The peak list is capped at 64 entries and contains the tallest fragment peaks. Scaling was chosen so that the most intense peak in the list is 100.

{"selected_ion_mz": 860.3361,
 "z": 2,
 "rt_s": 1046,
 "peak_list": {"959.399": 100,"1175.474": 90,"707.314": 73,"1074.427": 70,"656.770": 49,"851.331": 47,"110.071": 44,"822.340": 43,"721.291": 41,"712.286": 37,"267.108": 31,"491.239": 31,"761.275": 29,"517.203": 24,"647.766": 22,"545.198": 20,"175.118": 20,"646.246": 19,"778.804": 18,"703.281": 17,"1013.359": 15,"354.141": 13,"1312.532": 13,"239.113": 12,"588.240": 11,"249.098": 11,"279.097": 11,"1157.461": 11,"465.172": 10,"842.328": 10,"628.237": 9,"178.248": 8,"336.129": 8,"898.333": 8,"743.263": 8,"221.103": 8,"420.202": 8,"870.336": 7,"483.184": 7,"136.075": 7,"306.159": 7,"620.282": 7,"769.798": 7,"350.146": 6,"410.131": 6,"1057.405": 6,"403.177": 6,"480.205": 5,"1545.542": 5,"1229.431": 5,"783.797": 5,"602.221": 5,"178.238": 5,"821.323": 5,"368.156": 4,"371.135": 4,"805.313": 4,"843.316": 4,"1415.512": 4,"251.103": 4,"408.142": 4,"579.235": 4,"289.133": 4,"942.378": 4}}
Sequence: YDEHTDHDSEANMR
Estimated confidence: high, 99%
Mods: none | Molecular formula: C68H98N22O29S | Precursor mass error: -0.8 ppm | Bond coverage: 13 of 13 | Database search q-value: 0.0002 | Order taken from the database: none
Matched peaks: immonium H at 110.071, immonium Y at 136.075, y1 at 175.118, int. HT-18 at 221.103, int. HT at 239.113, int. EH-18 at 249.098, a2 at 251.103, int. EH at 267.108, b2 at 279.097, y2-17 at 289.133, y2 at 306.159, int. HTD-18 at 336.129, int. EHT-18 at 350.146, int. HTD at 354.141, int. EHT at 368.156, y3-17 at 403.177, b3 at 408.142, y3 at 420.202, y8^2+ at 480.205, int. DEHT at 483.184, y4 at 491.239, a4 at 517.203, b4 at 545.198, y10-18^2+ at 579.235, y10^2+ at 588.240, y5 at 620.282, b5-18 at 628.237, b5 at 646.246, y11-18^2+ at 647.766, y11^2+ at 656.770, y6 at 707.314, y12-18^2+ at 712.286, y12^2+ at 721.291, b6-18 at 743.263, b6 at 761.275, y13-18^2+ at 769.798, y13^2+ at 778.804, y7-17 at 805.313, y7 at 822.340, parent-18^2+ at 851.331, a7 at 870.336, b7 at 898.333, y8-17 at 942.378, y8 at 959.399, b8 at 1013.359, y9-17 at 1057.405, y9 at 1074.427, y10-18 at 1157.461, y10 at 1175.474, b10 at 1229.431, y11 at 1312.532, b13 at 1545.542

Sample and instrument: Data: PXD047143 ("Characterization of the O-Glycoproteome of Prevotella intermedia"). Sample source (organism): Prevotella intermedia ATCC 25611 = DSM 20706. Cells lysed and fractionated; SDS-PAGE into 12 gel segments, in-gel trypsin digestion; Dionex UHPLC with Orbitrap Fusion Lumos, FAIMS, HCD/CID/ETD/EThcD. Experimental condition: strain: ATCC 25611. The digestion used trypsin. Tandem mass spectra were obtained on Orbitrap Fusion Lumos by means of HCD fragmentation.